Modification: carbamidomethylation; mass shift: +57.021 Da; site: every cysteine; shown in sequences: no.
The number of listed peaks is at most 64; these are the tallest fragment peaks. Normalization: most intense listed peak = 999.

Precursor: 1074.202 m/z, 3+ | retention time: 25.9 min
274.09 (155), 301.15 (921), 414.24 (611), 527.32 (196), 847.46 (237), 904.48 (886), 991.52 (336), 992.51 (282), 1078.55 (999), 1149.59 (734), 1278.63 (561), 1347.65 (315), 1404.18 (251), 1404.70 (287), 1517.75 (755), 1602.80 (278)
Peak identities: y9 at 847.46, y10 +G at 904.48, y11 +S at 991.52, y12 +S at 1078.55, y13 +A at 1149.59, y14 +E at 1278.63, y17 +PAA at 1517.75, y27(2+) at 1347.65, y28(2+) +I at 1404.18, b3 +TAQ at 301.15, b4 +I at 414.24, b5 +I at 527.32, b14 at 1602.80
Candidate: TAQIIVNNEHPQQETPAAEASSGATTGTVAAR
Match confidence: highly likely
Mods: none
Molecular formula: C133H218N42O51
Theoretical neutral mass: 3219.5756 Da
Matched intensity: 91%
Cleavages seen: 11 of 31
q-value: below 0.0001
Source protein: EGF-containing fibulin-like extracellular matrix protein 1 (Efemp1, Q8BPB5)
Location: 74-105
Order taken from the database: T1-Q3, V6-E14, P16-A18, A24-R32

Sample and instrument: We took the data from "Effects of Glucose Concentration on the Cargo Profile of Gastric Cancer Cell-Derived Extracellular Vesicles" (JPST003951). The specimen is from Mus musculus. Recorded for this sample: strain: GAN-KP gastric cancer cells; material: extracellular vesicles from conditioned medium. The protease used was trypsin. Measured on Q Exactive.